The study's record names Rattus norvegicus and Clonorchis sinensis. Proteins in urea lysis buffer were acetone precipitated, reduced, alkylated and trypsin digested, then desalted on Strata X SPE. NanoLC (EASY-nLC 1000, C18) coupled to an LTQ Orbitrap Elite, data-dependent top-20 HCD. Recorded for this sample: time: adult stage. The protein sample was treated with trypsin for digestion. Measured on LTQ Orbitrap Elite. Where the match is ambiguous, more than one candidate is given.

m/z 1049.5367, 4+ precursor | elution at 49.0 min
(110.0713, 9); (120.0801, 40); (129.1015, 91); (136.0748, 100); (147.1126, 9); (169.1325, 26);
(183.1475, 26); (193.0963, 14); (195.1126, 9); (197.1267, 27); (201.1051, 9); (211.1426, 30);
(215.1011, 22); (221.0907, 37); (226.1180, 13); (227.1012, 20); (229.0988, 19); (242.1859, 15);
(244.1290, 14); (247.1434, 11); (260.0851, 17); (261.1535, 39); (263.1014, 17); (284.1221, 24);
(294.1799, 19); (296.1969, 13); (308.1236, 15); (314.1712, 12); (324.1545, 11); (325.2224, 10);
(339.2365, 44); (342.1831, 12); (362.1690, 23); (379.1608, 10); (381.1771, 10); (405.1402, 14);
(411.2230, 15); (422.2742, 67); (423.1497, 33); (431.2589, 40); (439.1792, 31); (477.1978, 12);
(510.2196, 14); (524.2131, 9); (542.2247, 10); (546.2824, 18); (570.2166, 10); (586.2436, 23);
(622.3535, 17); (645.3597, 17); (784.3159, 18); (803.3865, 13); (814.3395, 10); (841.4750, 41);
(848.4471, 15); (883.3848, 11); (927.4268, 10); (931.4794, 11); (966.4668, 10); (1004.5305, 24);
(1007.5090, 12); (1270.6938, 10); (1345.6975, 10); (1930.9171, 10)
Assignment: YGSDFVDVIPLKPGEPEPPVKPPEDFPMIYPVVDGLNK
Confidence: good
PTMs: none | Elemental formula: C197H296N42O57S | Theoretical neutral mass: 4194.1275 Da | Share of listed intensity explained: 71% | Bond coverage: 14 of 37 | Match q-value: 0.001 | Neutral mass: 4194.118 Da | Order taken from the database: Y1-G2, V6-D7, I9-F26, P27-I29, P31-V32, G35-L36
Explained peaks: 120.0801: F immonium | 129.1015: y1-H2O | 136.0748: Y immonium | 147.1126: y1 | 193.0963: a2 | 221.0907: b2 | 244.1290: y2-NH3 | 260.0851: int(GSD) | 261.1535: y2 | 284.1221: int(PGE) | 294.1799: int(PPV) | 296.1969: int(PVV) | 308.1236: b3 | 314.1712: y6-H2O^2 | 324.1545: int(PEP) | 325.2224: int(PVK) | 339.2365: int(PLK) | 342.1831: int(PMI) | 362.1690: int(DFV) | 381.1771: int(PGEP) | 405.1402: b4-H2O | 411.2230: int(PVVD) | 422.2742: int(PPVK) | 423.1497: b4 | 431.2589: y4 | 439.1792: int(PPED) | 477.1978: int(DFVD) | 510.2196: int(PGEPE) | 542.2247: a5 | 546.2824: y5 | 570.2166: b5 | 622.3535: int(PLKPGE) | 645.3597: y6 | 784.3159: b7 | 841.4750: y8 | 883.3848: b8 | 1004.5305: y9 | 1345.6975: y12